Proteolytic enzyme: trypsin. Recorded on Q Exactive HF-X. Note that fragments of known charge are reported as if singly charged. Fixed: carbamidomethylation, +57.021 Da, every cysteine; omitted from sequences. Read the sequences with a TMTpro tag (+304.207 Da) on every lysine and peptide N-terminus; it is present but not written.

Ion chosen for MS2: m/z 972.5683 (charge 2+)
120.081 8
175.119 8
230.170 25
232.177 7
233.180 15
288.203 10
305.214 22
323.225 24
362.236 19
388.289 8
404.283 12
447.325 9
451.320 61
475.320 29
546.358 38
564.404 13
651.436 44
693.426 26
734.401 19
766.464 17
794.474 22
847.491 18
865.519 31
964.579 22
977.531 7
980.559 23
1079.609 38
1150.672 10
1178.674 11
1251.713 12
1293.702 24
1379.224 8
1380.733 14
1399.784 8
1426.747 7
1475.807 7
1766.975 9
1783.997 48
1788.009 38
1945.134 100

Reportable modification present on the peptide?
No modification to report.

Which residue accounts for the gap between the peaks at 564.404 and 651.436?
The distance between the peaks is 87.032, which fits the residue mass of serine (S), 87.032.

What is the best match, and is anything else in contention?
GLAFTAVDVDSIK
Confidence: 0.99
Competing matches: none close

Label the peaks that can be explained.
120.081 → Imm-F
305.214 → tag ion
362.236 → b1
447.325 → a2
451.320 → y1
475.320 → b2
546.358 → b3
564.404 → y2
651.436 → y3
693.426 → b4
766.464 → y4
794.474 → b5
964.579 → b7
980.559 → y6
1079.609 → b8
1150.672 → y8
1178.674 → b9
1251.713 → y9
1293.702 → b10
1380.733 → b11
1475.807 → b12-H2O

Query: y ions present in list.
y1, y2, y3, y4, y6, y8 and y9.